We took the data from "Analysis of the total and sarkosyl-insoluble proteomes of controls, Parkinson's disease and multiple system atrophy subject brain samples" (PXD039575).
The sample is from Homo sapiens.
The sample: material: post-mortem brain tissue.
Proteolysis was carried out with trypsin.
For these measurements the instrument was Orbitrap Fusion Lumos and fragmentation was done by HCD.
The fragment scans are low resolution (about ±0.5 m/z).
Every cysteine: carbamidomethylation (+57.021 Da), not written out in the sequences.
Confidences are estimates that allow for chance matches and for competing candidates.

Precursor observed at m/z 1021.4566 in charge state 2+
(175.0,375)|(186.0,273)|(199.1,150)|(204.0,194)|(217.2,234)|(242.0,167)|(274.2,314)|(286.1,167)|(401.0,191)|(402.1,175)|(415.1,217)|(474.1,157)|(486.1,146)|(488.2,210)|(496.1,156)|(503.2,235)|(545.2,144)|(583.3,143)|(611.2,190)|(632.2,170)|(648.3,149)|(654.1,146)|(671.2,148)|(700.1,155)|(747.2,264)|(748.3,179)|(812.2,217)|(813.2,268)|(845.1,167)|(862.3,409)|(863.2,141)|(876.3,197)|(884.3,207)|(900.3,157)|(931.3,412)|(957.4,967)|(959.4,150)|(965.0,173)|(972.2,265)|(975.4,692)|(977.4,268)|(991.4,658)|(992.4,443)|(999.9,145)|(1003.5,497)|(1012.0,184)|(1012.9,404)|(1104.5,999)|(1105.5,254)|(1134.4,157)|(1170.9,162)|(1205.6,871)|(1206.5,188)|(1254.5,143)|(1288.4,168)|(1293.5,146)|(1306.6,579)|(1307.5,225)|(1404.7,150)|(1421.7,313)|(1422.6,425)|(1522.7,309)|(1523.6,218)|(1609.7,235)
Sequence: ESSESTN[+0.9840]TTIEDEDTKVR 95%
Mods: deamidation on N7; Formula: C80H132N22O40; Theoretical neutral mass: 2040.8971 Da; Protein match: Calcium/calmodulin-dependent protein kinase type II subunit alpha (CAMK2A, Q9UQM7); Taxon: Homo sapiens; Residues whose order the peaks leave open: S2-E4, E13-D14, T15-K16
Marked peaks:
y1: 175.0
y2: 274.2
y4: 503.2
y6: 747.2
y7: 862.3
y8: 991.4
y9: 1104.5
y10: 1205.6
y11: 1306.6
y12: 1421.7
y13: 1522.7
y14: 1609.7
y17(2+): 957.4
y12-NH3: 1404.7
b2-H2O: 199.1
b3-H2O: 286.1
b4-H2O: 415.1
precursor-H2O(2+): 1012.9
y7 iso1: 863.2
y8 iso1: 992.4
y9 iso1: 1105.5
y10 iso1: 1206.5
y11 iso1: 1307.5
y13 iso1: 1523.6